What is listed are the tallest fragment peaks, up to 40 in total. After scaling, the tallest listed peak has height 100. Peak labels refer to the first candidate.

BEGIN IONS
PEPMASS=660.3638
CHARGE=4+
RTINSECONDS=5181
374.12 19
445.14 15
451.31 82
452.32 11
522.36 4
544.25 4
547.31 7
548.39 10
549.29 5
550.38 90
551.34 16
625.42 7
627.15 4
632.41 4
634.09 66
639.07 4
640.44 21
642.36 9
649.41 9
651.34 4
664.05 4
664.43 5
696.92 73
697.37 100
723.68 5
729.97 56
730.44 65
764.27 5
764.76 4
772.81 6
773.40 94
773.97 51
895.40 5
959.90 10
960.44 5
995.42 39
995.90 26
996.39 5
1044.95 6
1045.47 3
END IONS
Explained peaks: 451.31 is y1 +K(tmtpro), 550.38 is y2 +V, 649.41 is y3 +V, 547.31 is y7 2+, 773.40 is b12 2+, 895.40 is b14 2+ +PF, 959.90 is b15 2+ +E, 995.42 is b16 2+ +A, 1044.95 is b17 2+ +V, 632.41 is y3-NH3, 642.36 is b4-NH3, 452.32 is y1 M+1, 551.34 is y2 M+1
Likeliest peptide: (tmtpro)-AVALDAYDHADVPFEAVVK(tmtpro) (secure)
Modifications: a TMTpro tag on the N-terminus and a TMTpro tag on K19
Monoisotopic mass: 2637.4299 Da
Precursor mass error: -1.5 ppm
Matched intensity: 40%
Cleavages seen: 6 of 18
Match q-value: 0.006
Stretches of unproven order: A1-V12, P13-F14

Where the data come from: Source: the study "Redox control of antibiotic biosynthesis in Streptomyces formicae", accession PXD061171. organism=Streptomyces formicae. The proteins were cleaved with trypsin. Precursors were fragmented using CID; instrument: Orbitrap Eclipse. Fragment tolerance: 0.5 m/z.